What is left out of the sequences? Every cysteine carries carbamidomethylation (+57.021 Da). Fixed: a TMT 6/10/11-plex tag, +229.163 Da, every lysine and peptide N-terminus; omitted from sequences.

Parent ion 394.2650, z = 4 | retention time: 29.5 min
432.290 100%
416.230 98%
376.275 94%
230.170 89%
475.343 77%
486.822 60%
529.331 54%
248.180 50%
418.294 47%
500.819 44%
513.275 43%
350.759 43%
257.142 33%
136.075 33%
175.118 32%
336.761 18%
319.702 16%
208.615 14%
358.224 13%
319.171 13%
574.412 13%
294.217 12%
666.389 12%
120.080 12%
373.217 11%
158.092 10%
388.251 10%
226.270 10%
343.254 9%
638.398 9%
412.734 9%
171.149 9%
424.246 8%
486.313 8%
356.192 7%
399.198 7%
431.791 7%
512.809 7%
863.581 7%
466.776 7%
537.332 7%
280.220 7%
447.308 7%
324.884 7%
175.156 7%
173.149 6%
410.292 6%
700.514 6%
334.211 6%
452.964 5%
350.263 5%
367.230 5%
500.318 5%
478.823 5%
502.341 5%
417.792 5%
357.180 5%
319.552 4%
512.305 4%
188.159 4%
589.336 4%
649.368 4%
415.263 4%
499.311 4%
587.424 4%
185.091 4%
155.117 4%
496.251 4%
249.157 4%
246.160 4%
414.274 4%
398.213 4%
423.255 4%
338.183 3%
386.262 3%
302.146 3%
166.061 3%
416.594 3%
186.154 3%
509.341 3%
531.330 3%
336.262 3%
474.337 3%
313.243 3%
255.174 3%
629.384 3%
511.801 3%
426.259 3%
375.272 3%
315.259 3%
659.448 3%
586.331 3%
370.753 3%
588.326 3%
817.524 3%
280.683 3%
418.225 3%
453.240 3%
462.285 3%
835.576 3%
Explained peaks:
* 376.275 = y1 +K
* 475.343 = y2 +V
* 574.412 = y3 +V
* 587.424 = b1 +K
* 294.217 = b1 2+
* 700.514 = b2 +L
* 350.759 = b2 2+
* 863.581 = b3 +Y
* 432.290 = b3 2+
* 500.819 = b4 2+ +H
* 334.211 = b4 3+
* 835.576 = a3
* 136.075 = Y immonium
* 230.170 = cleaved tag
Candidates, best first:
1. KLYHVVK (confidence 99%)
PTMs: only the fixed ones | Elemental formula: C67[13C]12H131N14[15N]3O15 | Calculated mass: 1573.0324 Da | Error: -1.0 ppm | Bond coverage: 6 of 6 | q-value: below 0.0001 | Protein: Protein-arginine deiminase type-2 (PADI2, Q9Y2J8) | Species: Homo sapiens | Precursor neutral mass: 1573.031 Da | Order taken from the database: none

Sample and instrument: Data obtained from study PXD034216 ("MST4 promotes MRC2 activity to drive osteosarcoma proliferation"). In terms of species, the sample is from Homo sapiens. Enzymatic digestion was performed using trypsin. The instrument was Orbitrap Fusion, and the fragmentation method was HCD.